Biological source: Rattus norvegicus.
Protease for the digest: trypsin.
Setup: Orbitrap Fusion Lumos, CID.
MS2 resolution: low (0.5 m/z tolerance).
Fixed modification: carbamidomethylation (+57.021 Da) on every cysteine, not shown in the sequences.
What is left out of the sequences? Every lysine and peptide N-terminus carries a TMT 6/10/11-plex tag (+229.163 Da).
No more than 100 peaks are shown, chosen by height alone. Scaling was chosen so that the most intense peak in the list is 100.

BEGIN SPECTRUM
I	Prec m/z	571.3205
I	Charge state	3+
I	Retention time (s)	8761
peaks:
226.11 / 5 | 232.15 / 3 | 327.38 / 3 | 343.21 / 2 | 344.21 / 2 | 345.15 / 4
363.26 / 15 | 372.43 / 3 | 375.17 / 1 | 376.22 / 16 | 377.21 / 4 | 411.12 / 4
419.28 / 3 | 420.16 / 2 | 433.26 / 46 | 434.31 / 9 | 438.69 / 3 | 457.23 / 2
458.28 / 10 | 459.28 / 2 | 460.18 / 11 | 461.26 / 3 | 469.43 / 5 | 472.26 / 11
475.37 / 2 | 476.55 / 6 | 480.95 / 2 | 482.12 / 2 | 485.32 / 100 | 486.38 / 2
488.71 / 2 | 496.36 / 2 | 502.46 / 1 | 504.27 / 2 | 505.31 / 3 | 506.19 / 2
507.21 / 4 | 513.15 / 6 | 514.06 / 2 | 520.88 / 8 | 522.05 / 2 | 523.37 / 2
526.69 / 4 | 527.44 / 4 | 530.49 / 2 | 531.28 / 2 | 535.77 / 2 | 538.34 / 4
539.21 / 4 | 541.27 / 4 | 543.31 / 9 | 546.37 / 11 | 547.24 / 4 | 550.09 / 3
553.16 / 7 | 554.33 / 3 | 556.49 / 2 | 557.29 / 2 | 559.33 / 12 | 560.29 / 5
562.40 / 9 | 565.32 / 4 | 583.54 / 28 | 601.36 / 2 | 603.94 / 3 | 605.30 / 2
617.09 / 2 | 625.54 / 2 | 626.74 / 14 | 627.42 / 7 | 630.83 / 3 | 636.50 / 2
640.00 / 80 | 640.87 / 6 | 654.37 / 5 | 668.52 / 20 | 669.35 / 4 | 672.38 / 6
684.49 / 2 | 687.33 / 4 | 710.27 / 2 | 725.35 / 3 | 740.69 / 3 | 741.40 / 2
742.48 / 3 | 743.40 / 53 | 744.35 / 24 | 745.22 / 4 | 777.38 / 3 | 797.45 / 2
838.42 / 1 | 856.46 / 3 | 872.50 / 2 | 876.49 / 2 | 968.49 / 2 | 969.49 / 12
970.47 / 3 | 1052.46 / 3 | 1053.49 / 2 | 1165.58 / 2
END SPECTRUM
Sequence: DLITAPQGQVDLGR, 99%
Mods: only the fixed ones; Precursor mass error: -4.1 ppm; Share of listed intensity explained: 37%; Bonds covered: 8 of 13; Cleavage: one end was not made by the enzyme; Stretches of unproven order: D1-L2, I3-T4, P6-Q7, D11-L12, G13-R14
Fragment assignments: 485.32 is y9 2+, 743.40 is b5, 626.74 is b10 2+, 559.33 is y5, 969.49 is y9, 460.18 is y4, 458.28 is b2, 543.31 is a3, 562.40 is y11-H2O 2+, 520.88 is y10 2+, 672.38 is b4, 654.37 is b4-H2O, 560.29 is y5 iso1, 687.33 is y6, 541.27 is y5-H2O, 970.47 is y9 iso1, 232.15 is y2, 461.26 is y4 iso1, 968.49 is b7, 459.28 is b2 iso1